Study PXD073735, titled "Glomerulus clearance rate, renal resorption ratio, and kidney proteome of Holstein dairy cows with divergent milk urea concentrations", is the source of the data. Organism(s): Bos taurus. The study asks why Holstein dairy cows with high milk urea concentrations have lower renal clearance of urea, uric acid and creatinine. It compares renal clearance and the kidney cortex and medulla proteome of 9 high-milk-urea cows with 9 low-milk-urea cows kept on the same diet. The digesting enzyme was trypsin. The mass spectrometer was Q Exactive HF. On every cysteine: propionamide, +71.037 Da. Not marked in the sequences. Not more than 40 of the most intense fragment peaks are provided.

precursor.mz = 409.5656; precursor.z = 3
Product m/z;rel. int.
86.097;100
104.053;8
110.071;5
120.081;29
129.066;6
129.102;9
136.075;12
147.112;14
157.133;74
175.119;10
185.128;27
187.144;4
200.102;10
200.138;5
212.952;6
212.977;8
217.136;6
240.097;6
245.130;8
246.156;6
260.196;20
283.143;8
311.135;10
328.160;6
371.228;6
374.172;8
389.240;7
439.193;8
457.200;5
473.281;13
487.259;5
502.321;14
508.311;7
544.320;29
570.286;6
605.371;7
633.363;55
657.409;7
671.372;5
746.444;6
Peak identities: 175.119 is y1 +R, 246.156 is y2 +A, 473.281 is y4 +NL, 544.320 is y5 +A, 657.409 is y6 +L, 457.200 is b4, 570.286 is b5 +L, 240.097 is b2-H2O, 311.135 is b3-H2O, 439.193 is b4-H2O, 328.160 is internal-QAQ, 86.097 is imm L/I
Potential peptides: {"EQAQLLANLAR": "99%"}
Mods: none
Chemical formula: C52H91N17O17
Precursor mass error: -2.4 ppm
Source protein: COMTD1 protein (COMTD1, A4IFU3)
Protein positions: 89-99
Taxon: Bos taurus